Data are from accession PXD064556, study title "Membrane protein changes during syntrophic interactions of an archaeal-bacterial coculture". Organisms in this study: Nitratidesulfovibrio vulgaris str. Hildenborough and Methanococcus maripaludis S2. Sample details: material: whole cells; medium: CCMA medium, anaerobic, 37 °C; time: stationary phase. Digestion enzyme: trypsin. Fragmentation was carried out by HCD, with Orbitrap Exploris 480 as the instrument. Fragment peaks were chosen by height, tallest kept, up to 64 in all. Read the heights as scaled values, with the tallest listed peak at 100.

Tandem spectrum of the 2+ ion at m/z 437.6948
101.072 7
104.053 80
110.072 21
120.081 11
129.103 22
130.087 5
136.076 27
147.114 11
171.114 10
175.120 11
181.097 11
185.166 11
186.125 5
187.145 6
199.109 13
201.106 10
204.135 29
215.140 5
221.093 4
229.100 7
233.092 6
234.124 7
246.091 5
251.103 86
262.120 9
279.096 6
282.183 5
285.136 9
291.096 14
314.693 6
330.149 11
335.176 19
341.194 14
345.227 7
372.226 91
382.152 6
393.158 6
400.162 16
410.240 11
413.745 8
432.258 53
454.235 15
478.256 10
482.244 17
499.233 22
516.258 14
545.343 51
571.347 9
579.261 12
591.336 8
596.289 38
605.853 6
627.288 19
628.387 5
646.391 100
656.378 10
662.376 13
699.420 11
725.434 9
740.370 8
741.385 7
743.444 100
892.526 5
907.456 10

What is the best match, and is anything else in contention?
* DYNFMGK	high, 99%

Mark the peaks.
104.053 imm M, 120.081 imm F, 129.103 y1-H2O, 130.087 y1-NH3, 136.076 imm Y, 147.114 y1, 186.125 y2-H2O, 204.135 y2, 251.103 a2, 279.096 b2, 335.176 y3, 393.158 int NFM, 482.244 y4, 579.261 y5-NH3, 596.289 y5
Likely interfering peptide: HFDVQLVGGMALHHGK (4+), giving 285.136 b2, 341.194 y3, 400.162 b3, 478.256 y4, 499.233 b4, 591.336 y5, 627.288 b5, 662.376 y6, 740.370 b6, 907.456 y9